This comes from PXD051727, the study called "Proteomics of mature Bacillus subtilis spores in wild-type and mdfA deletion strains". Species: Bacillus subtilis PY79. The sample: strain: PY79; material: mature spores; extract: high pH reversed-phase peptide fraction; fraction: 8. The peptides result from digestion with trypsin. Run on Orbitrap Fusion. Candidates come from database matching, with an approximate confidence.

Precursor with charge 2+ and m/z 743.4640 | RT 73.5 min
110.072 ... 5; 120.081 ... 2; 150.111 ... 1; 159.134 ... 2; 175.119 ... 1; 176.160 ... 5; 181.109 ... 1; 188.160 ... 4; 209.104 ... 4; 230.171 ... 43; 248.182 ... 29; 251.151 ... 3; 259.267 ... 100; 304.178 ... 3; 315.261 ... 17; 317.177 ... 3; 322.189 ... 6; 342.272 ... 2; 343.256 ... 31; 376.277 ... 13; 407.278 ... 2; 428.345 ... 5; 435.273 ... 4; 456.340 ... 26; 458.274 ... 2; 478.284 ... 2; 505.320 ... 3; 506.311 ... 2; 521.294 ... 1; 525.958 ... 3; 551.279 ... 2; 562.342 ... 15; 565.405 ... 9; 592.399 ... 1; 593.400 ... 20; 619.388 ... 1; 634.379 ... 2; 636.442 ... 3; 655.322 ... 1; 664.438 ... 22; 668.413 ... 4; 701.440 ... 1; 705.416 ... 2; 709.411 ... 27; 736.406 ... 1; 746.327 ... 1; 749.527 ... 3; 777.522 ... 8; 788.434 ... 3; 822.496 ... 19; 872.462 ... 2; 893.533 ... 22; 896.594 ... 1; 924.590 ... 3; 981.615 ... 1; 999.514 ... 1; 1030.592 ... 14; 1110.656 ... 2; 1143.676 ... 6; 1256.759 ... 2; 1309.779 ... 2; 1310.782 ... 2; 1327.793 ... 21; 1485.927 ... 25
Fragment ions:
  376.277 y1 +K[TMT6plex]
  505.320 y2 +E
  562.342 y3 +G
  709.411 y4 +F
  822.496 y5 +I
  893.533 y6 +A
  1030.592 y7 +H
  1143.676 y8 +L
  343.256 b1 +[TMT6plex]-L
  456.340 b2 +L
  593.400 b3 +H
  664.438 b4 +A
  777.522 b5 +I
  924.590 b6 +F
  981.615 b7 +G
  1110.656 b8 +E
  315.261 a1
  428.345 a2
  565.405 a3
  636.442 a4
  749.527 a5
  896.594 a6
  1485.927 prec
  181.109 internal HA-CO
  209.104 internal HA
  251.151 internal LH
  322.189 internal LHA
  435.273 internal LHAI
  110.072 immonium H
  120.081 immonium F
  230.171 whole tag
Possible sequences:
#1 [TMT6plex]-LLHAIFGEK[TMT6plex] (99%)
Mods: a TMT 6/10/11-plex tag on the N-terminus and a TMT 6/10/11-plex tag on K9
Formula: C65[13C]8H118N14[15N]2O16
Theoretical neutral mass: 1484.9121 Da
Share of listed intensity explained: 63%
Protein's organism: Bacillus subtilis
Neutral mass: 1484.913 Da